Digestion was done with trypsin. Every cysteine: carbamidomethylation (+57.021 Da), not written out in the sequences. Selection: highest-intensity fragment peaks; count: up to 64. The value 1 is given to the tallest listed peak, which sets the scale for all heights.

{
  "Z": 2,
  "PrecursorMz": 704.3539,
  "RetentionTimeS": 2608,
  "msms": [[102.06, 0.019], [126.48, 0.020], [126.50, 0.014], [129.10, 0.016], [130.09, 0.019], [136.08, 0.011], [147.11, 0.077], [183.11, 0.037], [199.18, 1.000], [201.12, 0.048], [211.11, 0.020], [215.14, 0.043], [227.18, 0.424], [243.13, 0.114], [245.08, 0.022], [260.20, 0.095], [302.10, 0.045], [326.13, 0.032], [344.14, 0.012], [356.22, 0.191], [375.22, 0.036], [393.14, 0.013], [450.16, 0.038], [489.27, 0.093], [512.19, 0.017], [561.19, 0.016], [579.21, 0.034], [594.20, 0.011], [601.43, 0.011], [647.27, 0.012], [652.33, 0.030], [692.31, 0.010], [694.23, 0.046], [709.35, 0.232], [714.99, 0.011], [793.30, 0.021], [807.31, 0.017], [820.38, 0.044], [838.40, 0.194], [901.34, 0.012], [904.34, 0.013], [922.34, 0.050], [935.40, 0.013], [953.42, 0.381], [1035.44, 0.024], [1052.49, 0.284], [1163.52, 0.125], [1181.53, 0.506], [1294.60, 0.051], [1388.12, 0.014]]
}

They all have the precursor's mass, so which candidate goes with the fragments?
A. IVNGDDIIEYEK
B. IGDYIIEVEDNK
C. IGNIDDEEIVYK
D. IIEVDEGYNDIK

Chosen: D (IIEVDEGYNDIK).

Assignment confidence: 0.99
Explained peaks: 147.11 = y1 +K; 260.20 = y2 +I; 375.22 = y3 +D; 489.27 = y4 +N; 652.33 = y5 +Y; 709.35 = y6 +G; 838.40 = y7 +E; 953.42 = y8 +D; 1052.49 = y9 +V; 1181.53 = y10 +E; 1294.60 = y11 +I; 227.18 = b2 +II; 356.22 = b3 +E; 129.10 = y1-H2O; 130.09 = y1-NH3; 820.38 = y7-H2O; 935.40 = y8-H2O; 1163.52 = y10-H2O; 199.18 = a2; 215.14 = internal IE-CO; 243.13 = internal IE; 245.08 = internal DE; 302.10 = internal DEG; 326.13 = internal EVD-H2O; 344.14 = internal EVD; 393.14 = internal YND; 450.16 = internal GYND; 102.06 = immonium E; 136.08 = immonium Y